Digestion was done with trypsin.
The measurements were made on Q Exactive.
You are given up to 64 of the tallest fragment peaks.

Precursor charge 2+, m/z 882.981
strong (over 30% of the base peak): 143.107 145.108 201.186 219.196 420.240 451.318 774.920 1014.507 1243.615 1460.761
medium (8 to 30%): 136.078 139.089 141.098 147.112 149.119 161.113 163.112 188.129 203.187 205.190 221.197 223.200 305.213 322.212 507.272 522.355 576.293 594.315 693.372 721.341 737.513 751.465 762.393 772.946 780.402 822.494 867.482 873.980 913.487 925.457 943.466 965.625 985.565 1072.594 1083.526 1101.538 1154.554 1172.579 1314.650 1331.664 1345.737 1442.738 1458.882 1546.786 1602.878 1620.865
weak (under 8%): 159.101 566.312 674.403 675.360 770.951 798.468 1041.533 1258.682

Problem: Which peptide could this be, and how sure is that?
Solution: [+304.2054]-DSSVSYASAAAK[+304.2054]
ID confidence: 99%
Alternative assignments: none

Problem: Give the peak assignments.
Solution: 136.078 -> Imm-Y; 305.213 -> whole tag; 420.240 -> b(1); 451.318 -> y(1); 507.272 -> b(2); 522.355 -> y(2); 566.312 -> a(3); 576.293 -> b(3)-H2O; 675.360 -> b(4)-H2O; 693.372 -> b(4); 751.465 -> y(5); 762.393 -> b(5)-H2O; 780.402 -> b(5); 822.494 -> y(6); 873.980 -> prec-H2O^2+; 925.457 -> b(6)-H2O; 943.466 -> b(6); 985.565 -> y(7); 1014.507 -> b(7); 1072.594 -> y(8); 1083.526 -> b(8)-H2O; 1101.538 -> b(8); 1154.554 -> b(9)-H2O; 1172.579 -> b(9); 1243.615 -> b(10); 1258.682 -> y(10); 1314.650 -> b(11); 1345.737 -> y(11)

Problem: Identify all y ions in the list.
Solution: y1, y2, y5, y6, y7, y8, y10 and y11.